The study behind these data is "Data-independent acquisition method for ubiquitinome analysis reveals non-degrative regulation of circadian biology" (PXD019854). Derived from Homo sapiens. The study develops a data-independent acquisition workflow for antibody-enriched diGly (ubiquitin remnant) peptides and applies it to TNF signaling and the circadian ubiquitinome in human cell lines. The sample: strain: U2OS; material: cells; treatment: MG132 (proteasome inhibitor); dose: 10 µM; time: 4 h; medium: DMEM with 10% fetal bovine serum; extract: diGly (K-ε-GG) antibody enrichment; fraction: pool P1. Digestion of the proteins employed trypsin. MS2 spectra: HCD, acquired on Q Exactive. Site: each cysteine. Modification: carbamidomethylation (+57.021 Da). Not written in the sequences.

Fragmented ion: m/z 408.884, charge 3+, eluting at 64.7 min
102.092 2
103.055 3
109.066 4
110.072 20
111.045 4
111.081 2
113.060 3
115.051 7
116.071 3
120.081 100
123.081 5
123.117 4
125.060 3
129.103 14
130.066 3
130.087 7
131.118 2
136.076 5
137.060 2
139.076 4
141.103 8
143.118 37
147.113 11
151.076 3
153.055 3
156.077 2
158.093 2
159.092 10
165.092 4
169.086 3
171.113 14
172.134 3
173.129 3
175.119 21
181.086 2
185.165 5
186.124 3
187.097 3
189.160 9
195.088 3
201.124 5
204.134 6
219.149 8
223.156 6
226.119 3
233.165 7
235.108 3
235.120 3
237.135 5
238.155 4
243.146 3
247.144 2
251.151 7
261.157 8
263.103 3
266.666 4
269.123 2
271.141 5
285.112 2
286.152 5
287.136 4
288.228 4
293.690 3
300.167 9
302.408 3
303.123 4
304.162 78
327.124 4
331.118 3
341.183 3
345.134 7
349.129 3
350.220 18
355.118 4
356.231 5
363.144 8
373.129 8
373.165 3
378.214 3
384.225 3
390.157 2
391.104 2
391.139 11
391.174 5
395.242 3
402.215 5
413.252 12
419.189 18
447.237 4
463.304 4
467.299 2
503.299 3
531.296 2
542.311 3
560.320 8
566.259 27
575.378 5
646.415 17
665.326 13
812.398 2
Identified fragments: 175.119 y1, 304.162 y2, 419.189 y3, 566.259 y4, 665.326 y5, 812.398 y6, 300.167 b2, 413.252 b3, 560.320 b4, 158.093 y1-NH3, 286.152 y2-H2O, 287.136 y2-NH3, 395.242 b3-H2O, 542.311 b4-H2O, 219.149 FV-CO internal, 235.108 FD-CO internal, 247.144 FV internal, 263.103 FD internal, 356.231 K[GG]L internal, 503.299 K[GG]LF internal, 120.081 immonium F
Candidates:
* GK[GG]LFVFDER - 99%
Modified residues: a diglycine remnant of ubiquitin on K2; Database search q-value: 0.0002; Source protein: Thiosulfate sulfurtransferase/rhodanese-like domain-containing protein 2 (TSTD2, Q5T7W7); Location: 398-406; Protein's organism: Homo sapiens; Order not shown by the fragments: G1-K2